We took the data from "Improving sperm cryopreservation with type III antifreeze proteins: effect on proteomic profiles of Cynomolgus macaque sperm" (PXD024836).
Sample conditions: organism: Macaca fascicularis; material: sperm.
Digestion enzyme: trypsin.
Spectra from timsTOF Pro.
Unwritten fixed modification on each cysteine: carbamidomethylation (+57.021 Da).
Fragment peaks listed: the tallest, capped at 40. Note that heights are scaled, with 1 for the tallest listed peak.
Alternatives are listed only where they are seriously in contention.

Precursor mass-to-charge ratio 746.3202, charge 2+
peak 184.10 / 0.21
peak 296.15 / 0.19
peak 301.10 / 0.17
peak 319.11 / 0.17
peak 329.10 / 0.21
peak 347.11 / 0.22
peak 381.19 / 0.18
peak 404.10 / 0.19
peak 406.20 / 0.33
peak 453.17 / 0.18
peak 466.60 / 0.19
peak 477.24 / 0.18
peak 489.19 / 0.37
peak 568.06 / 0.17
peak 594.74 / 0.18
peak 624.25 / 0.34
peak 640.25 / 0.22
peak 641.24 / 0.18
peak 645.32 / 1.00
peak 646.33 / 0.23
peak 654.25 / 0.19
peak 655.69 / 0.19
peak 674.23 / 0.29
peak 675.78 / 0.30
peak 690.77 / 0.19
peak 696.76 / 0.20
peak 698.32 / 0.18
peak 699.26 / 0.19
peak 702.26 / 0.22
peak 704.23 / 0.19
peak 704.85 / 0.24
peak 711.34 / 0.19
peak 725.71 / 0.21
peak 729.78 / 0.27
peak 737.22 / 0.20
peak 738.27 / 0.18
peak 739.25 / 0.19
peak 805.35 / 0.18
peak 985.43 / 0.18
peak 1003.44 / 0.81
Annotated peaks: 406.20 -> y4 | 645.32 -> y7 +PAA | 805.35 -> y8 +C | 1003.44 -> y10 +PT | 985.43 -> y10-H2O | 347.11 -> int SSGD
ID: AASSGDPTCPAAGSSR, probability 0.90
Modified residues: only the fixed ones | Matched intensity: 27% | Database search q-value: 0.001 | Measured neutral mass: 1490.626 Da